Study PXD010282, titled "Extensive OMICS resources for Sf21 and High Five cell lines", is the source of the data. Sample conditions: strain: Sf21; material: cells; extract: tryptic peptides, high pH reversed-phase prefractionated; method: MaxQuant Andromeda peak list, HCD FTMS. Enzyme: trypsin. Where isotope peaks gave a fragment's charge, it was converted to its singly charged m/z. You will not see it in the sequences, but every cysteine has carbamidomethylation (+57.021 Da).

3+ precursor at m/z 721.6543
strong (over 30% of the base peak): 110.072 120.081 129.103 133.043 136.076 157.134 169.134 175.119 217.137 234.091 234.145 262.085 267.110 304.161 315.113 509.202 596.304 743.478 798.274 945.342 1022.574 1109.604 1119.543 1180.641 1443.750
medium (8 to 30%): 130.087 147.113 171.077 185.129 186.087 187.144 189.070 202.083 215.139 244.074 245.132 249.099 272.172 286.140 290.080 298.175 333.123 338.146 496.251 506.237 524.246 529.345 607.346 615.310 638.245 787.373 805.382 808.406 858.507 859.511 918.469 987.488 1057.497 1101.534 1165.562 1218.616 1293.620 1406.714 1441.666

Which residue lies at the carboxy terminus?
Lysine, i.e. K.

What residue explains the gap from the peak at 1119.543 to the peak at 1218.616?
The spacing comes out at 99.073. That corresponds to valine (V), residue mass 99.068.

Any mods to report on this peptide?
No modification to report.

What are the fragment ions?
mz,ion
147.113,y1+
234.145,y2+
509.202,y4+
638.245,y5+
798.274,y6+
945.342,y7+
185.129,b2+
524.246,b5+
805.382,b8+
918.469,b9+
1119.543,b11+
1218.616,b12+
129.103,y1-H2O+
130.087,y1-NH3+
506.237,b5-H2O+
787.373,b8-H2O+
987.488,b10-H2O+
1101.534,b11-H2O+
157.134,a2+
496.251,a5+
298.175,PSI internal
596.304,PPSISN internal
110.072,imm(H)
120.081,imm(F)
133.043,imm(C(cam))

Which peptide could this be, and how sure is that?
{"ALDSHPPSISNVFCECDSK": 0.99}

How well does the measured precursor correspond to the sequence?
Theoretical m/z 721.6542; mass error +0.1 ppm.

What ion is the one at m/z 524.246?
It is b5+ at m/z 524.246: the first 5 residues (ALDSH), charge 1+.